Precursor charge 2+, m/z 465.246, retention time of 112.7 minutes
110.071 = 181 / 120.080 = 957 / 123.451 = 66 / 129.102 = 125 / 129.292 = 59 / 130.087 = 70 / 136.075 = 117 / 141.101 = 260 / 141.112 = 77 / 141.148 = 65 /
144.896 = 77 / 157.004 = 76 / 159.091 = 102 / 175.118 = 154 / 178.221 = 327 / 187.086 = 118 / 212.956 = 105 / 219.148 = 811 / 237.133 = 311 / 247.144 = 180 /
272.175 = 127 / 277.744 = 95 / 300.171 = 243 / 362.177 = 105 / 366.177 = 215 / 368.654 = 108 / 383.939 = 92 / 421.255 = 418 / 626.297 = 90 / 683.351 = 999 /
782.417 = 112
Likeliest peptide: FVFDVFR - 60% or other - 40%
Fragment matches:
110.071 = 181 unassigned / 120.080 = 957 imm. F / 123.451 = 66 unassigned / 129.102 = 125 unassigned / 129.292 = 59 unassigned / 130.087 = 70 unassigned / 136.075 = 117 unassigned / 141.101 = 260 unassigned / 141.112 = 77 unassigned / 141.148 = 65 unassigned /
144.896 = 77 unassigned / 157.004 = 76 unassigned / 159.091 = 102 unassigned / 175.118 = 154 y1 / 178.221 = 327 unassigned / 187.086 = 118 unassigned / 212.956 = 105 unassigned / 219.148 = 811 a2 / 237.133 = 311 unassigned / 247.144 = 180 b2 /
272.175 = 127 unassigned / 277.744 = 95 unassigned / 300.171 = 243 unassigned / 362.177 = 105 unassigned / 366.177 = 215 unassigned / 368.654 = 108 unassigned / 383.939 = 92 unassigned / 421.255 = 418 y3 / 626.297 = 90 unassigned / 683.351 = 999 y5 /
782.417 = 112 y6

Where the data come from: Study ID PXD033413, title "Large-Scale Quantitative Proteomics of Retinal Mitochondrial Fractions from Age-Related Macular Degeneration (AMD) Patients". This one is from Homo sapiens. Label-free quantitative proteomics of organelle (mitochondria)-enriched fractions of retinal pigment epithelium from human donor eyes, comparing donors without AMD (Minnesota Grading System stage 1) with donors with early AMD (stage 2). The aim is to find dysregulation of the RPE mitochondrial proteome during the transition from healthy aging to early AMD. Recorded for this sample: material: retinal pigment epithelium, organelle-enriched fraction; clinical group: early AMD (Minnesota Grading System stage 2). Protease: trypsin. Data were collected on Orbitrap Fusion Lumos.